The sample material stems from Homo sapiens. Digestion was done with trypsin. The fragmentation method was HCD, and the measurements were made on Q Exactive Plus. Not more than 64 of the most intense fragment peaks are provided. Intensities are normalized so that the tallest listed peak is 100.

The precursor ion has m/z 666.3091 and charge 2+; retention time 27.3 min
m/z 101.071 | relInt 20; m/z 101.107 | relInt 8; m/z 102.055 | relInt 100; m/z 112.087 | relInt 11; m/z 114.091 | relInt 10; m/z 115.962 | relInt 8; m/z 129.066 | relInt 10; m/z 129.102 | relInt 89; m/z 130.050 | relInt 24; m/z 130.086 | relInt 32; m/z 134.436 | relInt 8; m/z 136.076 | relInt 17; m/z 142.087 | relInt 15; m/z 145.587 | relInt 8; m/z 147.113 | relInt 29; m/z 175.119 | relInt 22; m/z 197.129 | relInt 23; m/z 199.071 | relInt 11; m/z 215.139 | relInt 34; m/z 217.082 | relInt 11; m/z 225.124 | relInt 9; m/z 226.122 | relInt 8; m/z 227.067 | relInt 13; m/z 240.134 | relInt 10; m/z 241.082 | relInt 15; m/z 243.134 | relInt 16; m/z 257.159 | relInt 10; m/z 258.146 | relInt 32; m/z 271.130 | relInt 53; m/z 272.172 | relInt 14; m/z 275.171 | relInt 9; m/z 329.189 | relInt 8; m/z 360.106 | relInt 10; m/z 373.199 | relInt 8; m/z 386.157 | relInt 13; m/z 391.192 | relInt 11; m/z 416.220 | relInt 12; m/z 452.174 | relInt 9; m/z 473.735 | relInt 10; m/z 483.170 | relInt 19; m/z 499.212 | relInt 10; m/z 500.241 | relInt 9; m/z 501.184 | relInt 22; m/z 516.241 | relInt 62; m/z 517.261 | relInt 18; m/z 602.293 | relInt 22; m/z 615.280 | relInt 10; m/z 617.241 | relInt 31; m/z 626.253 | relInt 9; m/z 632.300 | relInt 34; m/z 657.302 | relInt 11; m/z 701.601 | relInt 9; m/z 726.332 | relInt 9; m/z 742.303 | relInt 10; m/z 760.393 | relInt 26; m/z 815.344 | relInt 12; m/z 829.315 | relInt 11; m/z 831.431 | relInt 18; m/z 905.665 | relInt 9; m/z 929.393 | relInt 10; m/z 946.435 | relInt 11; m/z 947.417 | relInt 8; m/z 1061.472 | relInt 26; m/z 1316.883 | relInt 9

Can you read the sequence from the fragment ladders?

The precursor ion at m/z 666.3091 carries charge 2+, so its neutral mass is 1330.604 Da.

y-ion ladder, read starting at the C-terminus, from H2O plus a proton (19.018):
y1 147.113: +128.095 = K
y2 275.171: +128.058 = Q
y 632.300: +357.129 = an open gap
y 760.393: +128.093 = K
y 831.431: +71.038 = A
Subtract the last y ion from the whole peptide (MH+): 500.18 = an open gap

Starting from a proton (1.007), the b series reads from the N-terminus:
b1 142.087: +141.080 = L/I with the terminal +27.99
b2 271.130: +129.043 = E
b3 386.157: +115.027 = D
b4 501.184: +115.027 = D
b 815.344: +314.160 = a mass that would fit K + W
b 929.393: +114.049 = N
Interval from the last b ion to the full peptide (MH+ less H2O): 384.21 = an open gap

Given the precursor mass, the b ion at 815.344 and the y ion at 632.300 break bonds that are 115.03 apart: D
Given the precursor mass, the b ion at 929.393 and the y ion at 275.171 break bonds that are 128.05 apart: Q

The peptide assignment is (fo)-LEDDAKDNQQK, for which the calculated mass is 1330.600 Da. The steps do not tell L from I, so the letters chosen there are not shown by the ladders.

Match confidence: good, 85%
Fragment ions:
101.071 immonium Q
101.107 immonium K
102.055 immonium E
114.091 a1
129.102 y1-H2O
130.086 y1-NH3
142.087 b1
147.113 y1
243.134 a2
257.159 y2-H2O
258.146 y2-NH3
271.130 b2
275.171 y2
360.106 int EDD
386.157 b3
416.220 y7^2
473.735 y8^2
483.170 b4-H2O
500.241 y4-NH3
501.184 b4
615.280 y5-NH3
632.300 y5
657.302 p-H2O^2
760.393 y6
815.344 b7
831.431 y7
929.393 b8